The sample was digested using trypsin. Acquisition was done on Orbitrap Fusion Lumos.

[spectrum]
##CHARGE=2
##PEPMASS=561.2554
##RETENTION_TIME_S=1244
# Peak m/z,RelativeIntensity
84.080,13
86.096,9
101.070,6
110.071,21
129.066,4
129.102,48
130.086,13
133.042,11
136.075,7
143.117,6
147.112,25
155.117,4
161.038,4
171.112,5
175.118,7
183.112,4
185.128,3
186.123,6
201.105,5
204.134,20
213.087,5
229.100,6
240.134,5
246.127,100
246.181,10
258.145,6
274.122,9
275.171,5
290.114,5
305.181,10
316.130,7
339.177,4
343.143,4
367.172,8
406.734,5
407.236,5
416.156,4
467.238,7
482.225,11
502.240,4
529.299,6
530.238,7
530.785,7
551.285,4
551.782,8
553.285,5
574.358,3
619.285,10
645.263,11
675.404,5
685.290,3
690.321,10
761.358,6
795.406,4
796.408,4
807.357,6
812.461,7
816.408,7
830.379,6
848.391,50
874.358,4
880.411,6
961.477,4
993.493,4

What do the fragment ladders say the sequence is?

The precursor m/z of 561.2554 at charge 2+ translates to a neutral mass of 1120.496 Da.

y ladder, starting at 19.018 for water plus a proton, read from the C-terminus:
y1 147.112: +128.094 = K
y2 204.134: +57.022 = G
y4 482.225: +278.091 = possibly D + Y, or F + M, or M + M(+15.99) (order not shown)
y5 619.285: +137.060 = H
y6 690.321: +71.036 = A
y7 761.358: +71.037 = A
y8 848.391: +87.033 = S
y9 961.477: +113.086 = L/I
Gap from the last y ion to MH+: 160.03 = C(+57.02)

The steps fix C[+57.0215]LSAAH[278.091 Da]GK, where a mass stands for residues that they leave open. L stands for leucine or isoleucine, which have the same mass.

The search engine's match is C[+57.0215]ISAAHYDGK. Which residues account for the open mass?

The gap of 278.091 is YD, calculated 278.090.
Peptide mass: 1120.497 Da (calculated).

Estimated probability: 99%
Annotated peaks:
ion	m/z
imm K-17	84.080
imm L/I	86.096
imm H	110.071
y(1)-18	129.102
y(1)-17	130.086
a(1)	133.042
imm Y	136.075
y(1)	147.112
y(2)-18	186.123
y(2)	204.134
a(2)	246.127
b(2)	274.122
b(3)-18	343.143
internal SAAH	367.172
internal HYD	416.156
y(4)	482.225
y(5)	619.285
y(6)	690.321
y(7)	761.358
y(8)-18	830.379
y(8)	848.391
y(9)	961.477